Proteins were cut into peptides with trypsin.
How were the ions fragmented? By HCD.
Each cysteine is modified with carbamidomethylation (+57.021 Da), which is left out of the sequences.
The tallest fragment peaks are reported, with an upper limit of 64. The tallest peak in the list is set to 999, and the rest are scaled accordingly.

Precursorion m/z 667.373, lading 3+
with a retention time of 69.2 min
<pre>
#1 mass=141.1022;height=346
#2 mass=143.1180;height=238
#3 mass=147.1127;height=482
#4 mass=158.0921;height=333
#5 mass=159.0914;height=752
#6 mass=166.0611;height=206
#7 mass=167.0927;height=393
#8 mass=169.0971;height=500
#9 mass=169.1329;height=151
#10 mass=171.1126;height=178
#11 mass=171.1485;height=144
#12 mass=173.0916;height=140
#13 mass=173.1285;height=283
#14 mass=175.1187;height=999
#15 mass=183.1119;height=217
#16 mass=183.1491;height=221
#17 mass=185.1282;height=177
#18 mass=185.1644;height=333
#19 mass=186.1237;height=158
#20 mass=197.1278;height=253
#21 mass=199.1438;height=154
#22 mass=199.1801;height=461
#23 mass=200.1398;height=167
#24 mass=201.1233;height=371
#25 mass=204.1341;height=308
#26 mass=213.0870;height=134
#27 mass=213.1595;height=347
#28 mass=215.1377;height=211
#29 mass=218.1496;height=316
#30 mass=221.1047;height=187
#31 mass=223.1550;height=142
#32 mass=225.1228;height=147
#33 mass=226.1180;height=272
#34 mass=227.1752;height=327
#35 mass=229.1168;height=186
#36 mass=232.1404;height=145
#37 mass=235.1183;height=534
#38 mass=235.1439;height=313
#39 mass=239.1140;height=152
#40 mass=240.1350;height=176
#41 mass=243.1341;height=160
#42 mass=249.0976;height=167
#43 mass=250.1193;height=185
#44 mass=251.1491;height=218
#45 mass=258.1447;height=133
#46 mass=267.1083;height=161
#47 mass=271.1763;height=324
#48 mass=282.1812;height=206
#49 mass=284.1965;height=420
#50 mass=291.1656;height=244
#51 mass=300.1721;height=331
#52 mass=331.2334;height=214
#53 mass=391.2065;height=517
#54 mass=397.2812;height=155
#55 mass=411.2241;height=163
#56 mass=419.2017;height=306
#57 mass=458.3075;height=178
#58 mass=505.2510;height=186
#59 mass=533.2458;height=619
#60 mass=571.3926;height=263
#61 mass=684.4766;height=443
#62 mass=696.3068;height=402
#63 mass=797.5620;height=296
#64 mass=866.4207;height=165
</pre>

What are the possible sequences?
[Gln->pyro-Glu]-QLGHNYIGAEHLLLGLLR - very high

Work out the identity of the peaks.
175.1187 y(1) | 458.3075 y(4) | 571.3926 y(5) | 684.4766 y(6) | 797.5620 y(7) | 225.1228 b(2) | 419.2017 b(4) | 533.2458 b(5) | 696.3068 b(6) | 866.4207 b(8) | 158.0921 y(1)-NH3 | 271.1763 y(2)-NH3 | 197.1278 a(2) | 391.2065 a(4) | 505.2510 a(5) | 284.1965 internal LLG | 397.2812 internal LLLG

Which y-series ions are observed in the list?
y1, y4, y5, y6 and y7.

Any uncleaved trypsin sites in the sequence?
No, none.

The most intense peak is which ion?
Peak m/z 175.1187 -> y(1): the last residue (R), charge 1+.

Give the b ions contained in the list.
b2, b4, b5, b6 and b8.